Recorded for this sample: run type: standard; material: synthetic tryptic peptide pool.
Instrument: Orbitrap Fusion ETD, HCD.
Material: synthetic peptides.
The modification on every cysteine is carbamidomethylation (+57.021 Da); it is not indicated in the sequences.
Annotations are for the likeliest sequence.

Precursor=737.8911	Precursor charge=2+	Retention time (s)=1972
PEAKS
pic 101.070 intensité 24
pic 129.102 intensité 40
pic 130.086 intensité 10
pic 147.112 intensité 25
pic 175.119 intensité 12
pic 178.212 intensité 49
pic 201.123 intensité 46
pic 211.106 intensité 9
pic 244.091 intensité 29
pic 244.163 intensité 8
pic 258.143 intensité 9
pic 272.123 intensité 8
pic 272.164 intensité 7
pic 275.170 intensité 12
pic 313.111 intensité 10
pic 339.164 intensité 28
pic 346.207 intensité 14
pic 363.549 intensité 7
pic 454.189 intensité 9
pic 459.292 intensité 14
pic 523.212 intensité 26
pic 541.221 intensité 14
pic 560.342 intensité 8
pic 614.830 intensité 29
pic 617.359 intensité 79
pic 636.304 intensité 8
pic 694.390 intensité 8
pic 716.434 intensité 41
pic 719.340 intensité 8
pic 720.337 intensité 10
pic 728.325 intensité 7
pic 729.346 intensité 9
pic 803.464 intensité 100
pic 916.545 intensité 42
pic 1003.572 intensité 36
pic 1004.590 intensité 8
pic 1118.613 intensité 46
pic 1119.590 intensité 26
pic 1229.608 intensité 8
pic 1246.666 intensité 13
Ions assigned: 147.112 [y1 +K] | 275.170 [y2 +Q] | 346.207 [y3 +A] | 459.292 [y4 +L] | 560.342 [y5 +T] | 617.359 [y6 +G] | 716.434 [y7 +V] | 803.464 [y8 +S] | 916.545 [y9 +L] | 1003.572 [y10 +S] | 1118.613 [y11 +D] | 1246.666 [y12 +Q] | 129.102 [y1-18] | 130.086 [y1-17] | 258.143 [y2-17] | 614.830 [y12-18^2] | 211.106 [b2-18] | 339.164 [b3-18] | 454.189 [b4-18] | 541.221 [b5-18] | 201.123 [a2] | 244.091 [int(QD)] | 272.164 [int(GTL)] | 101.070 [imm(Q)] | 1004.590 [y10 M+1]
Putative peptide: EVQDSLSVGTLAQK
How sure: 0.99
Not ruled out: n/a
Molecular formula: C62H107N17O24 | Error: +0.1 ppm | Share of listed intensity explained: 77% | Bond coverage: 12 of 13 | Measured neutral mass: 1473.768 Da | Order taken from the database: E1-V2